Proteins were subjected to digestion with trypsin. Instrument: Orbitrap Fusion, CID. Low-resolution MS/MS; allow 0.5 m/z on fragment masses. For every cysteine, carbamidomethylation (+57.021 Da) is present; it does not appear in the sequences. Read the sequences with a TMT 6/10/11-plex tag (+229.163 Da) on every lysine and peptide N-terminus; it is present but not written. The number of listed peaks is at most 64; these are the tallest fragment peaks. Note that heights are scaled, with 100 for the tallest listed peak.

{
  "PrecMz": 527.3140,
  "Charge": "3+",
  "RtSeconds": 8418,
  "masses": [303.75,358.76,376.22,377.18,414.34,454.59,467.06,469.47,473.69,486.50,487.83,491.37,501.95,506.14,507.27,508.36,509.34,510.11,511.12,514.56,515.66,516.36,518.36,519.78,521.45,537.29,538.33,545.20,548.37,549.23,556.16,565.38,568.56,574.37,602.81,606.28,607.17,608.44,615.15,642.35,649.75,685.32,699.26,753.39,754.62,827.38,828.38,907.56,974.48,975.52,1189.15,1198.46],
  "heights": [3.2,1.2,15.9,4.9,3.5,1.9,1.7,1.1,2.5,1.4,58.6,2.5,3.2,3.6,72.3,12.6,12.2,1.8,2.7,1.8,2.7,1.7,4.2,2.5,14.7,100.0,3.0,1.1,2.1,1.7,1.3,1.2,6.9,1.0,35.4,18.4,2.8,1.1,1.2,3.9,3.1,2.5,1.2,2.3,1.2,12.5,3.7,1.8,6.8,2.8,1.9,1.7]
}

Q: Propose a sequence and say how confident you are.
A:
* VEALGQFVMK | 99%

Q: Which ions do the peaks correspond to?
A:
ion	m/z
y3++	303.75
y1+	376.22
b6++	414.34
b7++	487.83
y2+	507.27
y2+ isotope	508.36
prec-H2O+++	521.45
b8++	537.29
b9++	602.81
y3+	606.28
y3+ isotope	607.17
b4+	642.35
y4+	753.39
b6+	827.38
b6+ isotope	828.38
b7+	974.48
b7+ isotope	975.52

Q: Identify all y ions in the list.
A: y1, y2, y3 and y4.

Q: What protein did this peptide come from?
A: Guanine nucleotide-binding protein subunit beta-5 (GNB5, O14775), residues 87 to 96.

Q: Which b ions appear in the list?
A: b4, b6, b7, b8 and b9.

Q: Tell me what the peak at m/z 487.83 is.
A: What appears at m/z 487.83 is b7++, namely the first 7 residues (VEALGQF), charge 2+.